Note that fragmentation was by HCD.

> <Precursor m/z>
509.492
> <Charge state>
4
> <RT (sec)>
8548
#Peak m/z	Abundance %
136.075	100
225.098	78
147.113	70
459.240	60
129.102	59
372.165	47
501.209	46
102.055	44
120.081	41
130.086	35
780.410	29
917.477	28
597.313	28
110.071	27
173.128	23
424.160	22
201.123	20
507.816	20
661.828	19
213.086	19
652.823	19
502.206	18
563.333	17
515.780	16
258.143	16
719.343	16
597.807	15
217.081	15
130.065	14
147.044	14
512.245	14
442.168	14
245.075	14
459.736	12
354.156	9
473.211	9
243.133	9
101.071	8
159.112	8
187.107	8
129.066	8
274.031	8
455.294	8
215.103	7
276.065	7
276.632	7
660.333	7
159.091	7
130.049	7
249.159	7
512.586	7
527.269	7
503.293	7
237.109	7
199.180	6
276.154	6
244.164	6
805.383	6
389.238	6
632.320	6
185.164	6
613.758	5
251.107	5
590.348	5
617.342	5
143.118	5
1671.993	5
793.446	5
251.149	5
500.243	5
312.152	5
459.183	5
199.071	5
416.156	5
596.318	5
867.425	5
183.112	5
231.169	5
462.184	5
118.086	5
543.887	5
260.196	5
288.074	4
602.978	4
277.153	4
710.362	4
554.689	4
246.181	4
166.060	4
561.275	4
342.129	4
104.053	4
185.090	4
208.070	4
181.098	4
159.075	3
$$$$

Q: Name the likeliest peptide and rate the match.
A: SHFEPN[Deamidated]EYIHYDLLEK
Probability: 0.99

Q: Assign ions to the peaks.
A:
102.055  imm(E)
110.071  imm(H)
120.081  imm(F)
129.102  y1-H2O+
130.086  y1-NH3+
136.075  imm(Y)
147.113  y1+
185.090  internal-PN[Deamidated]-CO
213.086  internal-PN[Deamidated]
217.081  internal-N[Deamidated]E-CO
225.098  b2+
243.133  internal-LE
245.075  internal-N[Deamidated]E
249.159  internal-YI-CO
251.107  b4++
251.149  internal-IH
258.143  y2-H2O+
276.154  y2+
277.153  internal-YI
342.129  internal-EPN[Deamidated]
354.156  b3-H2O+
372.165  b3+
389.238  y3+
416.156  internal-HYD
459.240  y7++
473.211  a4+
501.209  b4+
512.245  y12+++
515.780  y8++
597.313  y9++
617.342  y5+
652.823  y10-H2O++
661.828  y10++
719.343  y11++
780.410  y6+
917.477  y7+

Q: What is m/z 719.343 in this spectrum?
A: The peak at m/z 719.343 comes from y11++, that is, the last 11 residues (NEYIHYDLLEK), charge 2+.

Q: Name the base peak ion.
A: m/z 136.075 is assigned as imm(Y), that is, the immonium ion of tyrosine.

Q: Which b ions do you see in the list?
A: b2, b3 and b4.